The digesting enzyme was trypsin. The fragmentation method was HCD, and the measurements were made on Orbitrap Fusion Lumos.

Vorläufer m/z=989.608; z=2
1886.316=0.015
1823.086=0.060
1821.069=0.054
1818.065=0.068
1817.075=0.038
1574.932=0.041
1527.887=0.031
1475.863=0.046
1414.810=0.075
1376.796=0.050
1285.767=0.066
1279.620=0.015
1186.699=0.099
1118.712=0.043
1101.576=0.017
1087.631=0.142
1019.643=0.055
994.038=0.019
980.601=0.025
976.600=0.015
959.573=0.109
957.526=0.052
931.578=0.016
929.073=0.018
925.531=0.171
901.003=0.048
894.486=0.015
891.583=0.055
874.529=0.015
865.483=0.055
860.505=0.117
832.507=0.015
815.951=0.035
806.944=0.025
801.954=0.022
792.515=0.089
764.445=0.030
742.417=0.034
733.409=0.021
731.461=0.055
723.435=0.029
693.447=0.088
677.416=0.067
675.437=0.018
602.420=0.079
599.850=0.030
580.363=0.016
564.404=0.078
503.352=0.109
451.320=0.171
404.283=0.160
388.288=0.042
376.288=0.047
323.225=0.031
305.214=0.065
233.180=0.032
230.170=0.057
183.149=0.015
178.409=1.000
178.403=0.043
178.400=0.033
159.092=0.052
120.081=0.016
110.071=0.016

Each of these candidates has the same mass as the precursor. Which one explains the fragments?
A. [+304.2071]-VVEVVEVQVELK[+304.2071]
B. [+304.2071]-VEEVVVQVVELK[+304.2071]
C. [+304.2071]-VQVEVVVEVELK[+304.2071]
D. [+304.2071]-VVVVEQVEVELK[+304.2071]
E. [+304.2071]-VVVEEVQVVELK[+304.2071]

E

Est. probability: 99%
Peak identities: 451.320 y1+; 404.283 b1+; 1087.631 b7+; 860.505 b5+; 959.573 b6+; 503.352 b2+; 1186.699 b8+; 792.515 y4+; 693.447 y3+; 602.420 b3+; 564.404 y2+; 1414.810 b10+; 1285.767 b9+; 305.214 tag ion; 731.461 b4+; 1019.643 y6+; 891.583 y5+; 1376.796 y9+; 376.288 a1+; 1475.863 y10+; 1118.712 y7+; 1574.932 y11+; 1527.887 b11+; 980.601 precursor-H2O++; 675.437 y3-H2O+; 931.578 a6+; 832.507 a5+